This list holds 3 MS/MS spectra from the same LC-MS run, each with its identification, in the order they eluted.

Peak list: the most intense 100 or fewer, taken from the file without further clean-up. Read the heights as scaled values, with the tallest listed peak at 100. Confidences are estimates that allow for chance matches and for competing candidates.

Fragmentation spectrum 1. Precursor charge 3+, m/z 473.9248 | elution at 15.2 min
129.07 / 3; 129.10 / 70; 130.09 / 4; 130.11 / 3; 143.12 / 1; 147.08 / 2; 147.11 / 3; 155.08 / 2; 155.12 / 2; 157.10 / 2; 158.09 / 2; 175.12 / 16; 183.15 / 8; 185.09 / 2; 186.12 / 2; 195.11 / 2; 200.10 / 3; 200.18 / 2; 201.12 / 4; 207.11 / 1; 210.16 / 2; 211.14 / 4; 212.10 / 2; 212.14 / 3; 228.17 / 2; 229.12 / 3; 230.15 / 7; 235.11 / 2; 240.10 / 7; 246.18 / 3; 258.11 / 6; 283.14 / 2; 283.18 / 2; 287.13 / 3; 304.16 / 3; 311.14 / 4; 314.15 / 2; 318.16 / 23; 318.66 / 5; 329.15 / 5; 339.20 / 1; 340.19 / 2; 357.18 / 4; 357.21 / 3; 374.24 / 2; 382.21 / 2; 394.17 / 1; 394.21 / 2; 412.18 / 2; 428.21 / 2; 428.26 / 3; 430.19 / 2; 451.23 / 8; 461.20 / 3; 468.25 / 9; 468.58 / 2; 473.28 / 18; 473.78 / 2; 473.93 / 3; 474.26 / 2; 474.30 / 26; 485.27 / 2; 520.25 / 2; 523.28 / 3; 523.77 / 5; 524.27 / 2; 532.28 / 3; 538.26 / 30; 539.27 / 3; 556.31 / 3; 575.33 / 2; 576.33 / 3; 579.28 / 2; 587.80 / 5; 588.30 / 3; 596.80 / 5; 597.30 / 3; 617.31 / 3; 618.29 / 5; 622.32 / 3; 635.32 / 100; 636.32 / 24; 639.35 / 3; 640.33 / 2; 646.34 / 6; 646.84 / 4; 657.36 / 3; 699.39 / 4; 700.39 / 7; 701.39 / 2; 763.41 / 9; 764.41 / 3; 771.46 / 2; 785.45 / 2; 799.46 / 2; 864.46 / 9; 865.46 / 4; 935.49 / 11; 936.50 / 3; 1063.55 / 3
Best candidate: KVEQATKPSFER (99%)
Matched intensity: 67%
Ions assigned:
  175.12 y1
  304.16 y2
  451.23 y3
  538.26 y4
  635.32 y5
  318.16 y5++
  763.41 y6
  382.21 y6++
  864.46 y7
  935.49 y8
  468.25 y8++
  1063.55 y9
  532.28 y9++
  596.80 y10++
  646.34 y11++
  228.17 b2
  357.21 b3
  485.27 b4
  556.31 b5
  657.36 b6
  785.45 b7
  158.09 y1-NH3
  287.13 y2-NH3
  520.25 y4-H2O
  617.31 y5-H2O
  618.29 y5-NH3
  523.28 y9-H2O++
  523.77 y9-NH3++
  587.80 y10-H2O++
  210.16 b2-H2O
  211.14 b2-NH3
  339.20 b3-H2O
  340.19 b3-NH3
  639.35 b6-H2O
  640.33 b6-NH3
  200.18 a2
  473.93 parent+++
  157.10 PS-CO internal
  185.09 PS internal
  200.10 QA internal
  201.12 VE-CO internal
  207.11 SF-CO internal
  212.14 TK-H2O internal
  229.12 VE internal
  230.15 TK internal
  235.11 SF internal
  240.10 EQ-H2O internal
  258.11 EQ internal
  311.14 EQA-H2O internal
  329.15 EQA internal
  357.18 VEQ internal
  428.21 VEQA internal
  430.19 EQAT internal
  461.20 PSFE internal
  318.66 y5++ M+1
  474.26 parent+++ M+1
  524.27 y9-NH3++ M+1
  588.30 y10-H2O++ M+1
  597.30 y10++ M+1
  636.32 y5 M+1
  646.84 y11++ M+1
  764.41 y6 M+1
  865.46 y7 M+1
  936.50 y8 M+1

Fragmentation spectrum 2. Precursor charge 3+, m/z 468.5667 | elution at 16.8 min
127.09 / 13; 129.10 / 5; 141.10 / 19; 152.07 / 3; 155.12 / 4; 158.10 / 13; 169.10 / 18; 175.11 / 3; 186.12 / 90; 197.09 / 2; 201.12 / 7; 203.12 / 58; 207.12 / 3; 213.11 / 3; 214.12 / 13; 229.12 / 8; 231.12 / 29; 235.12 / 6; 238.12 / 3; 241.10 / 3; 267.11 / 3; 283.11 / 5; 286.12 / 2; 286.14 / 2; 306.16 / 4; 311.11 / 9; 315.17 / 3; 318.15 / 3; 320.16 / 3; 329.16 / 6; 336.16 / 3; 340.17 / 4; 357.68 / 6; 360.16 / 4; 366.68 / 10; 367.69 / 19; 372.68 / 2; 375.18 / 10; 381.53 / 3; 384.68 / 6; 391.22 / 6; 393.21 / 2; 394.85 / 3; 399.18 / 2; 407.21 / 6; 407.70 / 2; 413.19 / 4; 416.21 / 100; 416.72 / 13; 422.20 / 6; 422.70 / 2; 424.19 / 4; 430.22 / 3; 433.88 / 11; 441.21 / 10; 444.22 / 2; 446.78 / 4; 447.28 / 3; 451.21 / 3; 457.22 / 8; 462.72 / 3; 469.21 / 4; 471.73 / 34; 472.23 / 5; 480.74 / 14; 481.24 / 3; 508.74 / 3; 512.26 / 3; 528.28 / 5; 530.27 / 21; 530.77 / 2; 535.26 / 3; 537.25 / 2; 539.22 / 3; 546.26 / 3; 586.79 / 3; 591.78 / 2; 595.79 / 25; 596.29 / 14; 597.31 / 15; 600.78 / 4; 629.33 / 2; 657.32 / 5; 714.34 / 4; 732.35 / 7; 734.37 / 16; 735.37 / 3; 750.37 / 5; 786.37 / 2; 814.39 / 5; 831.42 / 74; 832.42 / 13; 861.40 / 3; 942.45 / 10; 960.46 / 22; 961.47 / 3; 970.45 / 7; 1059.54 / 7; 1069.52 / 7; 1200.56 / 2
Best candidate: NVMVEPHRHEGV (99%)
Matched intensity: 72%
Ions assigned:
  175.11 y2
  441.21 y4
  597.31 y5
  734.37 y6
  367.69 y6++
  831.42 y7
  416.21 y7++
  960.46 y8
  480.74 y8++
  1059.54 y9
  530.27 y9++
  595.79 y10++
  214.12 b2
  286.14 y3-H2O
  814.39 y7-NH3
  407.21 y7-H2O++
  407.70 y7-NH3++
  942.45 y8-H2O
  471.73 y8-H2O++
  586.79 y10-H2O++
  197.09 b2-NH3
  186.12 a2
  201.12 VE-CO internal
  203.12 VM-CO internal
  207.12 PH-CO internal
  229.12 VE internal
  231.12 VM internal
  235.12 PH internal
  267.11 HE internal
  360.16 MVE internal
  391.22 PHR internal
  457.22 MVEP internal
  528.28 PHRH internal
  657.32 PHRHE internal
  714.34 PHRHEG internal
  416.72 y7++ M+1
  472.23 y8-H2O++ M+1
  481.24 y8++ M+1
  530.77 y9++ M+1
  596.29 y10++ M+1
  735.37 y6 M+1
  832.42 y7 M+1
  961.47 y8 M+1

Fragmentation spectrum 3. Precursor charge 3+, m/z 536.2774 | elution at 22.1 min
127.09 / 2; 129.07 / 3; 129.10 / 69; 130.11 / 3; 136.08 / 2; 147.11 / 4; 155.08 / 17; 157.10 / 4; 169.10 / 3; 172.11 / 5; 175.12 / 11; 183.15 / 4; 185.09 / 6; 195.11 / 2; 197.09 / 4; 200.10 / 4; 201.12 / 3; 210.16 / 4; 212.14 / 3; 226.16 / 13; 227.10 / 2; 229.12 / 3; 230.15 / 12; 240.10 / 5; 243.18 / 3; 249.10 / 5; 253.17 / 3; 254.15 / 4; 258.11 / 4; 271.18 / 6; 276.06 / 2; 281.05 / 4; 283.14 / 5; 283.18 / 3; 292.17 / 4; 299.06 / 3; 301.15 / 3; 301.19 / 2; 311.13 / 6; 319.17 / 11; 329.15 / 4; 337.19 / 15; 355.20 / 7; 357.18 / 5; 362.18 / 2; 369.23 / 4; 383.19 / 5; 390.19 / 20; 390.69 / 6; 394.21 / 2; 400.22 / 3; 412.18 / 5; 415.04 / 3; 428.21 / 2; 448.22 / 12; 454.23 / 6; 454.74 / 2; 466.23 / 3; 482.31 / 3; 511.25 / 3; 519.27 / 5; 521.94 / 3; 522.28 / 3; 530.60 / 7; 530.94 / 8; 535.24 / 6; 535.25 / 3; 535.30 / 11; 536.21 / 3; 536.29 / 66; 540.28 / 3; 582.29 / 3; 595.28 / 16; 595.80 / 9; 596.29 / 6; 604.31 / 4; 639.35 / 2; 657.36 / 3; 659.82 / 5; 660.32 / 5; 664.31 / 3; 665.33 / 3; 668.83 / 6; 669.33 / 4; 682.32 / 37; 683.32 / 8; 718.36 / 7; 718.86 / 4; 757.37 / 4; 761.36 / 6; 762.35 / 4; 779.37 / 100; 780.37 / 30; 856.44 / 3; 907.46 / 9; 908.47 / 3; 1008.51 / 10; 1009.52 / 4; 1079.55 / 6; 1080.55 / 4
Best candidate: [Carbamyl]-KVEQATKPSFESGR (99%)
Matched intensity: 63%
Ions assigned:
  175.12 y1
  319.17 y3
  448.22 y4
  595.28 y5
  682.32 y6
  779.37 y7
  390.19 y7++
  907.46 y8
  454.23 y8++
  1008.51 y9
  1079.55 y10
  540.28 y10++
  604.31 y11++
  668.83 y12++
  718.36 y13++
  172.11 b1
  271.18 b2
  400.22 b3
  664.31 y6-H2O
  761.36 y7-H2O
  762.35 y7-NH3
  595.80 y11-NH3++
  659.82 y12-H2O++
  253.17 b2-H2O
  254.15 b2-NH3
  127.09 b2-H2O++
  383.19 b3-NH3
  511.25 b4-NH3
  582.29 b5-NH3
  243.18 a2
  530.60 parent-NH3+++
  157.10 PS-CO internal
  185.09 PS internal
  200.10 QA internal
  201.12 VE-CO internal
  212.14 TK-H2O internal
  226.16 KP internal
  229.12 VE internal
  230.15 TK internal
  240.10 EQ-H2O internal
  258.11 EQ internal
  283.14 QAT-H2O internal
  283.18 ATK-H2O internal
  301.15 QAT internal
  301.19 ATK internal
  311.13 EQA-H2O internal
  329.15 EQA internal
  357.18 VEQ internal
  428.21 VEQA internal
  390.69 y7++ M+1
  454.74 y8++ M+1
  530.94 parent-NH3+++ M+1
  596.29 y5 M+1
  660.32 y12-H2O++ M+1
  669.33 y12++ M+1
  683.32 y6 M+1
  718.86 y13++ M+1
  780.37 y7 M+1
  908.47 y8 M+1
  1009.52 y9 M+1
  1080.55 y10 M+1

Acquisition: The biological source of the sample is Homo sapiens. The sample: clinical group: histologically normal; time: adult; material: CD4+ T cells; extract: basic reversed-phase peptide fractionation; method: basic reversed-phase fractionation, LTQ Orbitrap Elite; fraction: 22. Fragmentation mode: HCD.